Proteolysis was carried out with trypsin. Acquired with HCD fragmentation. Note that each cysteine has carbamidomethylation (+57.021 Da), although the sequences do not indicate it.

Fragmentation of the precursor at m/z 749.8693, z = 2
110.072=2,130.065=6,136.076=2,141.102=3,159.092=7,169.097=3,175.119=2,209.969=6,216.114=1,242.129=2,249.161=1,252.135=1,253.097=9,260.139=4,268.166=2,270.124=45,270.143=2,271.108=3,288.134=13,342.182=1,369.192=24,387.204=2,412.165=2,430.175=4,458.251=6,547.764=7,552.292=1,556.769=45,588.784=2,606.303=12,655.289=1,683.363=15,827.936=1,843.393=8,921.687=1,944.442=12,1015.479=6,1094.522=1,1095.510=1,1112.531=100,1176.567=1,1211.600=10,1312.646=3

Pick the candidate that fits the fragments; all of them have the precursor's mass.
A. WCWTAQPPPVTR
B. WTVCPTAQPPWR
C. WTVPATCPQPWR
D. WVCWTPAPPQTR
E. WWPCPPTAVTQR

WTVPATCPQPWR, labeled C.

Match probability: 99%
Ions assigned: internal PA-CO at 141.102 | imm. W at 159.092 | internal PA at 169.097 | y1 at 175.119 | internal PAT-H2O at 252.135 | a2 at 260.139 | internal VPA at 268.166 | b2-H2O at 270.124 | internal PAT at 270.143 | b2 at 288.134 | b3-H2O at 369.192 | b3 at 387.204 | internal PATC at 430.175 | y3 at 458.251 | y9-H2O^2+ at 547.764 | y9^2+ at 556.769 | y10^2+ at 606.303 | internal PATCPQ at 655.289 | y5 at 683.363 | y6 at 843.393 | y7 at 944.442 | y8 at 1015.479 | y9-H2O at 1094.522 | y9-NH3 at 1095.510 | y9 at 1112.531 | y10 at 1211.600 | y11 at 1312.646